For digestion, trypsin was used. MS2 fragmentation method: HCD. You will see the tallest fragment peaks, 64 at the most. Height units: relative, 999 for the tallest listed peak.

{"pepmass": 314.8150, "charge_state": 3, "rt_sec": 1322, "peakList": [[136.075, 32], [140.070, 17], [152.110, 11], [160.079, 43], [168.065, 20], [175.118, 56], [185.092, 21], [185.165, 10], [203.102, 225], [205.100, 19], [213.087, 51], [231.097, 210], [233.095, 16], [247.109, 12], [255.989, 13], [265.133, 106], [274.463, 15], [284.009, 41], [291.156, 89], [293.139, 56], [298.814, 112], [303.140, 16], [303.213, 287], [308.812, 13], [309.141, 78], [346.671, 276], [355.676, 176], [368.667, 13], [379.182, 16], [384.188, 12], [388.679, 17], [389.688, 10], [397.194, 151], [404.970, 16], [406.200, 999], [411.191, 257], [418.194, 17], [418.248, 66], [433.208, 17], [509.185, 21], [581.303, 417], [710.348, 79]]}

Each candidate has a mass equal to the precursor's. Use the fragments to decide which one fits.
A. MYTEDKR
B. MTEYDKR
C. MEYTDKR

B
In terms of matched b and y ions, the counts are 5 for A, 9 for B and 5 for C.

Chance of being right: 99%
Identified fragments: y1 at 175.118; y2 at 303.213; y2++ at 152.110; y4 at 581.303; y4++ at 291.156; y5 at 710.348; y5++ at 355.676; y6++ at 406.200; b2 at 233.095; y5-H2O++ at 346.671; y6-H2O++ at 397.194; a2 at 205.100; precursor-H2O+++ at 308.812; precursor-NH3+++ at 309.141; internal-TE-CO at 203.102; internal-TE-H2O at 213.087; internal-TE at 231.097; internal-TEYD at 509.185; Imm-Y at 136.075